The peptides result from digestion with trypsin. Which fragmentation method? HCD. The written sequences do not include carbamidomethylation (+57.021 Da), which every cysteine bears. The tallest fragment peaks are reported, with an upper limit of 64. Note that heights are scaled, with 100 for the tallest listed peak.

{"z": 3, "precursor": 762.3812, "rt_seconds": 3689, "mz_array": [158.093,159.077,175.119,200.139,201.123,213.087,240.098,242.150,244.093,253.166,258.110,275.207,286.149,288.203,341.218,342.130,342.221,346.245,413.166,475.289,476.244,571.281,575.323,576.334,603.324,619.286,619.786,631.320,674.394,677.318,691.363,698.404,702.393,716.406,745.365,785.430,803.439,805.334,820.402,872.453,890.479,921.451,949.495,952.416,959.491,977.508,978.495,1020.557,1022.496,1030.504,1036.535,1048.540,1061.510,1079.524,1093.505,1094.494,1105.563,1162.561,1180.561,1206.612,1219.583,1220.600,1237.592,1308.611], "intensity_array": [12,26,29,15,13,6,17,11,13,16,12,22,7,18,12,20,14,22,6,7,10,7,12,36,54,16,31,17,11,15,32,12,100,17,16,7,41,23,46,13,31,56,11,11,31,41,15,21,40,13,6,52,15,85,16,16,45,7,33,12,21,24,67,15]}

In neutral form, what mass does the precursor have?
Result 2284.122 Da; calc: (m/z − 1.00728) × 3.

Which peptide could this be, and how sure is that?
  ERFGIVTSSAGTGTTEDTEAKK - 0.90
  REFGIVTSSAGTGTTEDTEAKK - 0.10

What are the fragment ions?
y2	275.207
y3	346.245
y4	475.289
y5	576.334
y6	691.363
y7	820.402
y8	921.451
y9	1022.496
y10	1079.524
y11	1180.561
y12	1237.592
y13	1308.611
b2	286.149
b5	603.324
b6	702.393
b7	803.439
b8	890.479
b9	977.508
b10	1048.540
b11	1105.563
b12	1206.612
y10-18	1061.510
y11-18	1162.561
y12-18	1219.583
b7-18	785.430
b8-18	872.453
b9-18	959.491
a6	674.394
internal SA	159.077
internal AK	200.139
internal VT	201.123

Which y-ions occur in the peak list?
y2, y3, y4, y5, y6, y7, y8, y9, y10, y11, y12 and y13.

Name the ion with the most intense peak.
The peak at m/z 702.393 is assigned to b6, which represents the first 6 residues (ERFGIV), charge 1+.